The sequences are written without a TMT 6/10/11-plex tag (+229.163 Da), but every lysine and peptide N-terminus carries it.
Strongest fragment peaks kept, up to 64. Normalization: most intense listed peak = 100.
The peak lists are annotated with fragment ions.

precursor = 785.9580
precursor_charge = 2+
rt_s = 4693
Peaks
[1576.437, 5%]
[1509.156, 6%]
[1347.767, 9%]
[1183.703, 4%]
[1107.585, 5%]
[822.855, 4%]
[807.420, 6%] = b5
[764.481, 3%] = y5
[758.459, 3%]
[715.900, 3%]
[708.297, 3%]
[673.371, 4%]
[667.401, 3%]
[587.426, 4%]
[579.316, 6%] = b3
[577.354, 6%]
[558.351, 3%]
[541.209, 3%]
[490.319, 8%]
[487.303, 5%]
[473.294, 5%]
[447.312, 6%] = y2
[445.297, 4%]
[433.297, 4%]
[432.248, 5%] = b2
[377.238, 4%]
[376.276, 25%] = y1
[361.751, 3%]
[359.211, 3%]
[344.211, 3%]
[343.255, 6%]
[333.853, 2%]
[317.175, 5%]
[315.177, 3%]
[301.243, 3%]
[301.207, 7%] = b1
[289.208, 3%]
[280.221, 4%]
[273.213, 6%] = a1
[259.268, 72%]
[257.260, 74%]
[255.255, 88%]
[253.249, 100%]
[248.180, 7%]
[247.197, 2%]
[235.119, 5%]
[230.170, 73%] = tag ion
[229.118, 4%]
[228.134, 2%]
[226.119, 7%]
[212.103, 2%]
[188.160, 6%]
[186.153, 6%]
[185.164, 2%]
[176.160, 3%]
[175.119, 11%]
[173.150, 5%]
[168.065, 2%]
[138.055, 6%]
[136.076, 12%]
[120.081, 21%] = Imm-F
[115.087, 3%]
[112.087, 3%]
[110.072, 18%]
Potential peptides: {"AMFIDFGLAK": "high, 90%"}
Formula: C69[13C]8H121N13[15N]2O17S
Calculated monoisotopic mass: 1569.8995 Da
Mass error: +1.3 ppm
Measured neutral mass: 1569.901 Da

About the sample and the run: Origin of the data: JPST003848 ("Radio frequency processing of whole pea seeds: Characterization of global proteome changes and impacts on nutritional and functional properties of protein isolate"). This sample is of Lathyrus oleraceus subsp. oleraceus origin. Sample conditions: material: seed protein isolate. Protein cleavage by trypsin. MS instrument: Q Exactive.